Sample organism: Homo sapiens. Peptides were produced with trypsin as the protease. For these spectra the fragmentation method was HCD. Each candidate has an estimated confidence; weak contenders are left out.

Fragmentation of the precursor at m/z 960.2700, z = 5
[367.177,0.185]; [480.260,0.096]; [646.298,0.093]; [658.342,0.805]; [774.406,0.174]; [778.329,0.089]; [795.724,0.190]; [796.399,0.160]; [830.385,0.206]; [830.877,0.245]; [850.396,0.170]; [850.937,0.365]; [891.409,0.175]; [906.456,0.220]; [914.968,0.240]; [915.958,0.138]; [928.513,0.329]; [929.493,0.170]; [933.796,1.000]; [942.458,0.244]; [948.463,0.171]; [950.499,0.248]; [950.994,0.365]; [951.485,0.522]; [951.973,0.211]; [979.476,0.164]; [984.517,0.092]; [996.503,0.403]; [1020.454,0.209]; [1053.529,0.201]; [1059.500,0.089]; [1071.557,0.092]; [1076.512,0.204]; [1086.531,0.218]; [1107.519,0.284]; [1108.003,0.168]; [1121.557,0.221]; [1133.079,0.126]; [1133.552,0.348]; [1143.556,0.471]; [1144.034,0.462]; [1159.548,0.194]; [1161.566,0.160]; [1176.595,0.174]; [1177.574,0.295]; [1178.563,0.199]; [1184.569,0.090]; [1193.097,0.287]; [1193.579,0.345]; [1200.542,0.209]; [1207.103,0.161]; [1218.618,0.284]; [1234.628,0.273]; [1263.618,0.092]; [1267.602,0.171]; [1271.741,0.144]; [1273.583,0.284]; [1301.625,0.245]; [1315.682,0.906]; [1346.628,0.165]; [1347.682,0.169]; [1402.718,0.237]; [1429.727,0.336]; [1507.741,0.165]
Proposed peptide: TFTSQHFVQTPNKPDVTNENVFC[Carbamidomethyl]IYQSAINPPHYELIYQR via the M+1 peak
Posterior probability: 0.65
Other contenders: TFTSQHFVQTPNKPDVTNEN[Deamidated]VFC[Carbamidomethyl]IYQSAINPPHYELIYQR (confidence 0.10)
Either deamidation, or the instrument picked a heavier isotope.
Neutral mass: 4796.314 Da (M+1 peak)
Labelled peaks (first sequence): y7 = 984.517, y8 = 1121.557, y9 = 1218.618, y10 = 1315.682, y10^2 = 658.342, y11 = 1429.727, y14^2 = 850.937, y15^2 = 914.968, y16^2 = 996.503, y18^2 = 1133.079, b8 = 948.463, b9 = 1076.512, b10 = 1177.574, b19^2 = 1086.531, b20^2 = 1143.556, b21^2 = 1193.097, b21^3 = 795.724, b23^2 = 1346.628, b31^3 = 1193.579, y15-17^2 = 906.456, b9-17 = 1059.500, b10-18 = 1159.548, b21-17^2 = 1184.569